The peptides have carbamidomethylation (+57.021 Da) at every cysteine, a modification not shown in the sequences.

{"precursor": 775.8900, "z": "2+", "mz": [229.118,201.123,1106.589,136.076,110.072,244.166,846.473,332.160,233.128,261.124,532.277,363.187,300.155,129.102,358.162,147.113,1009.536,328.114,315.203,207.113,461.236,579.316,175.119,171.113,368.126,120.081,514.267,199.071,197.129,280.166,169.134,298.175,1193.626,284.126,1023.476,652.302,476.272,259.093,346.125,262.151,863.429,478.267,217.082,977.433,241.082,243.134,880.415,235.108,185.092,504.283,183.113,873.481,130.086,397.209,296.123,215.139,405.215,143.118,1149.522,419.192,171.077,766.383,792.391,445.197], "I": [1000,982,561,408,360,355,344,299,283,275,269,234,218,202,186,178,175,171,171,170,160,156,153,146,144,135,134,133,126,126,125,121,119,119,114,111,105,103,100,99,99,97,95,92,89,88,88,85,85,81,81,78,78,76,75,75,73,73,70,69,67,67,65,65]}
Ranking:
#1 VEESPYAPVTYAPK 99%
Calculated monoisotopic mass: 1549.7664 Da
Explained intensity: 69%
Bonds covered: 10 of 13
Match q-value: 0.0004
Protein match: Gamma-soluble NSF attachment protein (LOC118266173, A0A9R0EHR5)
Observed mass: 1549.765 Da
Order not fixed by the main ion series: V1-E2, A7-V9
What each peak is:
  147.113 y1
  244.166 y2
  315.203 y3
  478.267 y4
  579.316 y5
  846.473 y8
  1009.536 y9
  1106.589 y10
  1193.626 y11
  229.118 b2
  358.162 b3
  445.197 b4
  129.102 y1-18
  130.086 y1-17
  298.175 y3-17
  461.236 y4-17
  201.123 a2
  169.134 internal-PV-28
  185.092 internal-SP
  197.129 internal-PV
  199.071 internal-ES-18
  207.113 internal-YA-28
  217.082 internal-ES
  233.128 internal-PY-28
  235.108 internal-YA
  241.082 internal-EE-18
  259.093 internal-EE
  261.124 internal-PY
  328.114 internal-EES-18
  332.160 internal-PYA
  346.125 internal-EES
  419.192 internal-SPYA
  532.277 internal-PVTYA
  136.076 imm(Y)

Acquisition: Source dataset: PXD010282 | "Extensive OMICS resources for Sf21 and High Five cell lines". Species in the dataset: Spodoptera frugiperda and Trichoplusia ni. Experimental condition: strain: Sf21; material: cells; extract: tryptic peptides, high pH reversed-phase prefractionated; method: MaxQuant Andromeda peak list, HCD FTMS. Enzyme: trypsin. Peaks come from MaxQuant's processed lists, in which most multiply charged fragments are given as 1+.